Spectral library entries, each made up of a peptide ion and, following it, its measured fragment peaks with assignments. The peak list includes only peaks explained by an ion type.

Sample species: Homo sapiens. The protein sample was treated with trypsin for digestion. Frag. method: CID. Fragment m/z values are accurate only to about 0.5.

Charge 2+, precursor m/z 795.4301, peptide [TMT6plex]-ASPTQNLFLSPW
302.26   44 y2
389.27   28 y3
390.26   8 y3 13C
502.28   4 y4
503.29   1 y4 13C
649.33   10 y5
714.47   3 b5
715.47   1 b5 13C
762.47   3 y6
828.49   3 b6
829.45   1 b6 13C
876.59   2 y7
877.54   1 y7 13C
941.59   17 b7
942.56   11 b7 13C
1088.65   14 b8
1089.66   12 b8 13C
1201.71   54 b9
1202.72   54 y10
1203.73   16 y10 13C
1270.75   2 b10-H2O
1288.82   97 b10
1289.75   100 y11
1290.71   26 y11 13C
Chance of being right: 99%

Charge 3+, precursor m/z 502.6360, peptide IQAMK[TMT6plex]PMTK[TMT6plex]
242.21   13 b2
313.23   8 b3
353.37   21 y4++
376.38   13 y1
392.46   30 b5-H2O++
401.31   66 b5++
477.33   13 y2
515.29   5 b7++
532.03   22 y5++
566.01   6 b8++
597.53   16 y6++
633.09   90 y7++
705.47   100 y4
706.41   40 y4 13C
801.49   13 b5
Chance of being right: 99%

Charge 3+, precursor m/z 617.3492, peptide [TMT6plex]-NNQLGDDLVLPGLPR
270.34   6 y5++
272.26   4 y2
326.78   2 y6++
539.36   38 y5
540.36   12 y5 13C
550.45   22 b8++
591.01   4 b9-H2O++
600.00   100 b9++
652.45   29 y6
653.45   12 y6 13C
656.47   58 b10++
705.13   2 b11++
733.46   3 b12++
751.47   15 y7
752.52   8 y7 13C
790.11   13 b13++
986.46   7 b7
987.48   5 b7 13C
1099.59   2 b8
1198.69   4 b9
1199.68   2 b9 13C
1311.82   2 b10
Chance of being right: 99%

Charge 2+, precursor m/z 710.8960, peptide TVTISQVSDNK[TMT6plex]
284.21   6 b3-H2O
376.37   11 y1
397.26   9 b4-H2O
415.26   3 b4
490.35   14 y2
605.40   13 y3
610.97   34 y9++
630.28   8 b6
692.40   100 y4
693.44   59 y4 13C
701.76   31 parent-H2O++
729.45   20 b7
730.43   5 b7 13C
791.48   33 y5
792.49   6 y5 13C
798.49   3 b8-H2O
816.48   4 b8
919.54   13 y6
920.49   4 y6 13C
931.49   7 b9
989.60   4 y7-NH3
1006.59   40 y7
1007.54   12 y7 13C
1045.64   9 b10
1046.65   4 b10 13C
Chance of being right: 99%

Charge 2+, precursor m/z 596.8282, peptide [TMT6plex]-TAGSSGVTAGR
303.25   9 a1 or y3
331.29   20 b1
402.36   16 b2
459.38   9 b3
546.29   9 b4
560.31   10 y6
587.90   100 parent-H2O++
615.35   6 b5-H2O
633.42   7 b5
647.36   8 y7
648.30   4 y7 13C
672.32   6 b6-H2O
690.35   20 b6
691.35   5 b6 13C
734.33   9 y8
761.44   9 a7
789.48   35 b7
790.43   10 b7 13C
791.39   35 y9
792.43   14 y9 13C
844.48   4 y10-H2O
862.46   49 y10
863.42   20 y10 13C
872.60   5 b8-H2O
890.49   24 b8
891.51   7 b8 13C
943.56   6 b9-H2O
961.54   16 b9
962.51   4 b9 13C
1000.57   7 b10-H2O
1018.50   27 b10
1019.58   13 b10 13C
Chance of being right: 99%